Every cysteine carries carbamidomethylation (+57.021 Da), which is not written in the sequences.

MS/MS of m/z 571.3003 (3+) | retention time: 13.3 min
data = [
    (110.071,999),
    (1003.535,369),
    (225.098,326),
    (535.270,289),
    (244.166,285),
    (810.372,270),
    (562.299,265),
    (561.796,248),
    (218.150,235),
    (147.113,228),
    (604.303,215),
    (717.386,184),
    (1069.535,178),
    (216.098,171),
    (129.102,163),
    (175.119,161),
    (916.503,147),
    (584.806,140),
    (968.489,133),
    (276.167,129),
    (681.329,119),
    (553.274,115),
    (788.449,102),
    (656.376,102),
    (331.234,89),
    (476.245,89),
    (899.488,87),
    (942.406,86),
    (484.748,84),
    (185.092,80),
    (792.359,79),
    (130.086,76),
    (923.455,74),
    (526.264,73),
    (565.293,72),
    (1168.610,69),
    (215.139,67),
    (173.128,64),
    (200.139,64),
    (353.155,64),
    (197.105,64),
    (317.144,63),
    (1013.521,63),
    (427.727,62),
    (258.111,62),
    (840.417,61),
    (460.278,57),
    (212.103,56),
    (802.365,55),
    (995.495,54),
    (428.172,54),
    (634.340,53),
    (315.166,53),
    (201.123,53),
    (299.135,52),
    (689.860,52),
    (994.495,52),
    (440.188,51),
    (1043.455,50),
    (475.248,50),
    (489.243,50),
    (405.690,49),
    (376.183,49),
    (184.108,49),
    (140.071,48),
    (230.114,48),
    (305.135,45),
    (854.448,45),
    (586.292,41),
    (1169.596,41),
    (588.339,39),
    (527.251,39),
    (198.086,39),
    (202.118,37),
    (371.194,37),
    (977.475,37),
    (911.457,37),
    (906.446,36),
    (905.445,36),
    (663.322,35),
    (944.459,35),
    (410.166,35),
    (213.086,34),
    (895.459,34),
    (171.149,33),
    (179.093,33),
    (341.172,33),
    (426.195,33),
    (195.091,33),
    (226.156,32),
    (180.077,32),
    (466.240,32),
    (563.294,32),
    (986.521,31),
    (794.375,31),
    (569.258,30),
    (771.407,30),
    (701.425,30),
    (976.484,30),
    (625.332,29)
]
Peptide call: QTSQVVTGGHIQAETR
How sure: fairly confident, 90%
Other contenders: none
Molecular formula: C70H118N24O26
Theoretical neutral mass: 1710.8649 Da
Precursor error: +8.3 ppm
Precursor neutral mass: 1710.879 Da
Peak labels:
175.12 → y1
276.17 → y2
476.25 → y4
604.30 → y5
717.39 → y6
854.45 → y7
427.73 → y7++
911.46 → y8
968.49 → y9
484.75 → y9++
1069.54 → y10
535.27 → y10++
1168.61 → y11
584.81 → y11++
634.34 → y12++
230.11 → b2
317.14 → b3
995.50 → b10
586.29 → y5-H2O
689.86 → y13-NH3++
212.10 → b2-H2O
213.09 → b2-NH3
299.14 → b3-H2O
428.17 → b4-NH3
526.26 → b5-H2O
527.25 → b5-NH3
625.33 → b6-H2O
840.42 → b9-H2O
977.48 → b10-H2O
489.24 → b10-H2O++
202.12 → a2
565.29 → parent-H2O+++
198.09 → internal TGG-H2O
216.10 → internal TGG
315.17 → internal SQV
353.16 → internal TGGH
110.07 → H immonium

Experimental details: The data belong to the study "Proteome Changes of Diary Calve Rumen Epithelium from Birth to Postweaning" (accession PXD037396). The sample was sourced from Bos taurus. Proteolytic enzyme: trypsin. Peptides were fragmented with HCD and the spectra were recorded on Q Exactive HF.